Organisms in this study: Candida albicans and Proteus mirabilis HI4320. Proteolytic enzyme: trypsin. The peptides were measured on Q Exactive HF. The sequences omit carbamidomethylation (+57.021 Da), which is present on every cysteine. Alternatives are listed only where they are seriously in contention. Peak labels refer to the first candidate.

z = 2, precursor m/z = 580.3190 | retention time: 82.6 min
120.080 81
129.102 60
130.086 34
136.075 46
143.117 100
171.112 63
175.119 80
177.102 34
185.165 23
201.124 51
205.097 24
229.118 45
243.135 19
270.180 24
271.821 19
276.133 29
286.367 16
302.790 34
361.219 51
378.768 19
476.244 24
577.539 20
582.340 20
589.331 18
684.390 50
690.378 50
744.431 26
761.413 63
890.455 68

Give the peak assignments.
a(2) 143.12, b(2) 171.11, y(1) 175.12, int(VE-CO) 201.12, int(VE) 229.12, b(3) 270.18, y(3) 361.22, y(4) 476.24, y(5) 589.33, b(7) 684.39, y(6) 690.38, y(7) 761.41, y(8) 890.46

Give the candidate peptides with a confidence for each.
- GLVEATLDSVR | 99%

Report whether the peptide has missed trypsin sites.
No missed sites.

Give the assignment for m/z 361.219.
The ion y(3) accounts for m/z 361.219: the last 3 residues (SVR), charge 1+.

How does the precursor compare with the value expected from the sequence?
Referenced to the computed m/z of 580.3195, the error is -0.9 ppm.